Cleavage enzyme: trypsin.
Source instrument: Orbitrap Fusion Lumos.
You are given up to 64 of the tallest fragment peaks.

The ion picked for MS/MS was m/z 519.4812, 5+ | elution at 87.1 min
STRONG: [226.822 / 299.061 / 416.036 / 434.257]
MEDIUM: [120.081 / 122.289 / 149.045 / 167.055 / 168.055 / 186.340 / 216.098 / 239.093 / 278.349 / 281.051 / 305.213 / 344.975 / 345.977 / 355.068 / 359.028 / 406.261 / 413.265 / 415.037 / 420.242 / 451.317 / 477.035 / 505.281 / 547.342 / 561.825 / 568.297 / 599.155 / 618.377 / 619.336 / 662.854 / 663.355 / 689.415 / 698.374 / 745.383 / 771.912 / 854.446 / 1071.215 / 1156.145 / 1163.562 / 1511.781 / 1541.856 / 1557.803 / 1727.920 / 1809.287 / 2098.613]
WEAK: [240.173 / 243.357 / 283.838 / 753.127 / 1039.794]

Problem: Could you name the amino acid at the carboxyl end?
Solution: K, that is, lysine.

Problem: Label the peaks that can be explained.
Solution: 451.317 -> y1; 505.281 -> y6^2; 561.825 -> y7^2; 619.336 -> y8^2; 662.854 -> y9^2; 698.374 -> y10^2; 771.912 -> y11^2; 434.257 -> b1; 547.342 -> b2; 618.377 -> b3; 689.415 -> b4; 406.261 -> a1; 120.081 -> immonium F; 305.213 -> cleaved tag; 663.355 -> y9^2+i

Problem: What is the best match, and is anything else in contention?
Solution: [TMTpro]-ELAAFSQFASDLDDATRK[TMTpro]
Match probability: 99%
Alternative assignments: none

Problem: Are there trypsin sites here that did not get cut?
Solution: Missed sites: 1, after R17.

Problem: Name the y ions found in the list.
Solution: y1, y6, y7, y8, y9, y10 and y11.